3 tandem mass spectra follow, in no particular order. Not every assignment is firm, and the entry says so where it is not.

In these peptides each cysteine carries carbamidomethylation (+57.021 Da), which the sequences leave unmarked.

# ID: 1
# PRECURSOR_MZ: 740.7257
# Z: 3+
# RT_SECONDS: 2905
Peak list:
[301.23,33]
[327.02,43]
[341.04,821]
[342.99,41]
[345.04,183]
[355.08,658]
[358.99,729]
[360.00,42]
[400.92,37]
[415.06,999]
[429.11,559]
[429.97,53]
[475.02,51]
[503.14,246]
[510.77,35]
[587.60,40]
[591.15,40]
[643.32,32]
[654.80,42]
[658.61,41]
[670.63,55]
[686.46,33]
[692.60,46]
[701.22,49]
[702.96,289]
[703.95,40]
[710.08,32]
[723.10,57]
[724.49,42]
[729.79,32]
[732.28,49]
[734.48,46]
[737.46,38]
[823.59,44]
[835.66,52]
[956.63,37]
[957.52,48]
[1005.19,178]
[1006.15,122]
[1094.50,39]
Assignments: no assignments
Match: none found

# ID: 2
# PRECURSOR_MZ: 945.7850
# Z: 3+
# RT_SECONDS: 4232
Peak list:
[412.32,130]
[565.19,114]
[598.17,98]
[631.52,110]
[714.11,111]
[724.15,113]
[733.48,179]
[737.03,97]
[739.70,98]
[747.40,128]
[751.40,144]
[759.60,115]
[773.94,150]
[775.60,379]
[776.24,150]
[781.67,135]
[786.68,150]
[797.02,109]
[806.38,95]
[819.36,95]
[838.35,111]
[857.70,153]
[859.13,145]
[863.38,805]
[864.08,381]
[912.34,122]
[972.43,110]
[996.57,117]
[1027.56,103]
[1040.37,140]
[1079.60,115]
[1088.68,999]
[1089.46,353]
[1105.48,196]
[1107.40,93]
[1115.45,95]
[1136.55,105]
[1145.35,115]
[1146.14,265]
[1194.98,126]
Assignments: no assignments
Match: no reliable match

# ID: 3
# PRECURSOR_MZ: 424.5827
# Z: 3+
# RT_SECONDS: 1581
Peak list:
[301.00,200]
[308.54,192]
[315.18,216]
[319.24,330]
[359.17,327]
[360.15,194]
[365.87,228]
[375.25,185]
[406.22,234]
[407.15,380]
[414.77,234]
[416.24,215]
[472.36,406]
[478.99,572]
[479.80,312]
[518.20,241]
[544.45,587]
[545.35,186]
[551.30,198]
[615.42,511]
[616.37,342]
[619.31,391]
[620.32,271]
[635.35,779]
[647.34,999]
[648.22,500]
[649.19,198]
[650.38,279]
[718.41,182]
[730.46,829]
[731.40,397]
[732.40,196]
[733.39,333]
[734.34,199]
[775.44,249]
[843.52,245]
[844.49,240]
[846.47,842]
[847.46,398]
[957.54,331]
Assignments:
  730.46 b7
  544.45 y10++
  478.99 b9++
  731.40 b7 13C
  843.52 b8
  365.87 b7++
  315.18 b6++
Match: LAKDSNTILLPS
Certainty: moderate, 65%
Other possibilities: none in contention

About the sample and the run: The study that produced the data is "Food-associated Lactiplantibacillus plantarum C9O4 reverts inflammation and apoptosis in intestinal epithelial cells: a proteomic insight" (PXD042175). Sample source (organism): Homo sapiens. The study tests whether the food-borne strain Lactiplantibacillus plantarum C9O4 counteracts inflammation in human colonic epithelial NCM460 cells. Cells were left untreated, inflamed with a cytokine cocktail, or pre-treated with C9O4 for 4 h and then inflamed, and label-free proteomics was compared across the three groups in triplicate. NCM460 cells pre-incubated 4 h with C9O4 (100 bacteria/cell), then inflamed 24 h with TNF-α, IL-1β and IFN-γ; cells harvested, trypsin digested, label-free LC-MS/MS on an Orbitrap Fusion. Sample details: strain: NCM460; material: colonic epithelial cells; treatment: none (untreated); medium: M3Base medium with 10% FBS. The proteins underwent trypsin digestion. Acquisition details: instrument Orbitrap Fusion, fragmentation HCD. Low-resolution MS/MS; allow 0.5 m/z on fragment masses.